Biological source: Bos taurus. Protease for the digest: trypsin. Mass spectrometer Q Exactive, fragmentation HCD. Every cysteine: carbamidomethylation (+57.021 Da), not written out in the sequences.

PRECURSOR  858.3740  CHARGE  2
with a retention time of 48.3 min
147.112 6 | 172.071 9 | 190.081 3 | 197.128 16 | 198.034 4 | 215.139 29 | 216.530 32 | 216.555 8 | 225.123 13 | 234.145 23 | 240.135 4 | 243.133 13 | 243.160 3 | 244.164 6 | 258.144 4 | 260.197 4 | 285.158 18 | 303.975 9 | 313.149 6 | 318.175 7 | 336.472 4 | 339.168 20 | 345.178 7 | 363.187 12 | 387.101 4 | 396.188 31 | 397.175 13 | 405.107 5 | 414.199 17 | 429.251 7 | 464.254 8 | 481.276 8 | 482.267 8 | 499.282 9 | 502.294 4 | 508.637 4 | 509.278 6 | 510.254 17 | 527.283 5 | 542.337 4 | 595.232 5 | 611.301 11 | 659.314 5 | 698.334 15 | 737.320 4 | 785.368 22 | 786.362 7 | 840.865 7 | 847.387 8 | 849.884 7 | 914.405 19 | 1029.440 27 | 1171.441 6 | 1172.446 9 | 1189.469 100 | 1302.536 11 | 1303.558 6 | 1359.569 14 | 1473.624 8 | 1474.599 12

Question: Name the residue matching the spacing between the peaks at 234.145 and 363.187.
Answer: Here the gap is 129.042, a match for glutamate (E) with its residue mass of 129.043.

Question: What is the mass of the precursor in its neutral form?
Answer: The value is 1714.733 Da, the product of (m/z − 1.00728) and 2.

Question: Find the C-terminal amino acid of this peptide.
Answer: It is lysine (K).

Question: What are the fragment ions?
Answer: 1189.469 (y10), 396.188 (b4-H2O), 215.139 (a2), 1029.440 (y9), 234.145 (y2), 785.368 (y7), 339.168 (b3-H2O), 914.405 (y8), 285.158 (internal ING), 414.199 (b4), 510.254 (y4), 698.334 (y6), 1359.569 (y12), 243.133 (b2), 397.175 (b4-NH3), 225.123 (b2-H2O), 363.187 (y3), 611.301 (y5), 1302.536 (y11), 172.071 (internal NG), 1172.446 (y10-NH3), 1473.624 (y13), 345.178 (y3-H2O), 1171.441 (y10-H2O), 509.278 (b5-H2O), 147.112 (y1), 595.232 (y10^2), 405.107 (internal CDE), 527.283 (b5), 737.320 (y13^2)

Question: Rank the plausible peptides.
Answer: EINGICDESSTFESK
Conf.: 99%
Other candidates: -

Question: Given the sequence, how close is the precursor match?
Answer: From the calculated m/z, 858.3751, an error of -1.3 ppm follows.